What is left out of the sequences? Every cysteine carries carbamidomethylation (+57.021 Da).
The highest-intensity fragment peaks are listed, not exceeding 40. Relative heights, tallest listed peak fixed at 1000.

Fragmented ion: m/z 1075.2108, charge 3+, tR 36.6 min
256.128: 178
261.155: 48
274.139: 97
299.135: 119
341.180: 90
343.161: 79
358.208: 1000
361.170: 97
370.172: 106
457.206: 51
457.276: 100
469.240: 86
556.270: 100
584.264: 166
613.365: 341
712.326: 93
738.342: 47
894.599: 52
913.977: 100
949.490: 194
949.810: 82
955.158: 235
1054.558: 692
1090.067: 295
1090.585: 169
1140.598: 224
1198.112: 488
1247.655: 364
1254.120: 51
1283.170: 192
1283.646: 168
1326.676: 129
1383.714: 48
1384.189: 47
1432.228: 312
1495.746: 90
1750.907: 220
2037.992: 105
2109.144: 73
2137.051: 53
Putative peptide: SSVSPNSAVDTAPLAGSSQGSRPATAVDGVVPNK
Reliability: 0.90
Modifications: none
Formula: C134H223N41O51
Mass error: -0.3 ppm
Protein: Transporter, major facilitator family protein (TGGT1_320020, S7UJG3)
Protein's organism: Toxoplasma gondii
Precursor neutral mass: 3222.611 Da
Explained peaks: 256.13 is b3-H2O, 261.16 is y2, 274.14 is b3, 299.14 is int SPN, 341.18 is y3-NH3, 343.16 is b4-H2O, 358.21 is y3, 361.17 is b4, 370.17 is int PNSA, 457.28 is y4, 469.24 is int PNSAV, 584.26 is int PNSAVD, 613.37 is y6, 712.33 is b8-H2O, 913.98 is y19++, 949.49 is y20++, 1054.56 is y22++, 1090.07 is y23++, 1140.60 is y24++, 1198.11 is y25++, 1247.66 is y26++, 1283.17 is y27++, 1383.71 is y29++, 1384.19 is b30++, 1432.23 is y30++

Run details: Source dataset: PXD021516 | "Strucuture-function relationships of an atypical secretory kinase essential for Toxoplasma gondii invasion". Sample organism: Toxoplasma gondii GT1. enzyme=trypsin. Instrument used: Q Exactive Plus.